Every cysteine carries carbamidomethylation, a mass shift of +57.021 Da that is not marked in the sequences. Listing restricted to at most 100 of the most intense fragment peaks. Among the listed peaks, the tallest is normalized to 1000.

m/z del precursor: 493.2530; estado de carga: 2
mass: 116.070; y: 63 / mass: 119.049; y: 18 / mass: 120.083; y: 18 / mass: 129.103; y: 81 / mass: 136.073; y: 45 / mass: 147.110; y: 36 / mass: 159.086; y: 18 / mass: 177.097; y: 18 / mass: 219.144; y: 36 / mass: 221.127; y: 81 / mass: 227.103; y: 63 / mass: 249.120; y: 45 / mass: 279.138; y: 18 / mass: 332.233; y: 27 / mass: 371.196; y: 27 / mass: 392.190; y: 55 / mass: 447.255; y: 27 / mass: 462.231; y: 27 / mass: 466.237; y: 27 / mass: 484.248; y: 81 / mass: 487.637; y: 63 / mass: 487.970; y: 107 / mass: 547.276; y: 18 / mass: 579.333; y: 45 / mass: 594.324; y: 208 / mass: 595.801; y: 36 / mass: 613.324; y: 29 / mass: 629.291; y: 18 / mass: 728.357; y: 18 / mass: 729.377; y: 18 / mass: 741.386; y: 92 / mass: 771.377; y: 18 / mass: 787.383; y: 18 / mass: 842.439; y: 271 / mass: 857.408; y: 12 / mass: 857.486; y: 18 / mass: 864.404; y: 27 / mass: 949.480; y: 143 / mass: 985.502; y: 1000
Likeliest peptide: (ac)-TTFFDGKK - 99%
PTMs: acetylation on the N-terminus; Calculated mass: 984.4916 Da; Matched intensity: 67%; Bond coverage: 6 of 7; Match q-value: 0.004; Neutral mass: 984.491 Da; Order taken from the database: G6-K7
Annotated peaks: 116.070 (a1), 120.083 (imm. F), 129.103 (y1-H2O), 147.110 (y1), 227.103 (b2-H2O), 332.233 (y3), 371.196 (y6 2+), 447.255 (y4), 484.248 (p-H2O 2+), 594.324 (y5), 741.386 (y6), 842.439 (y7), 985.502 (p)

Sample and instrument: Conditions of this sample: organism: Schwanniomyces etchellsii; strain: CECT 11406; material: yeast cells. Protein digestion was performed with trypsin. The instrument in this experiment was TripleTOF 6600+.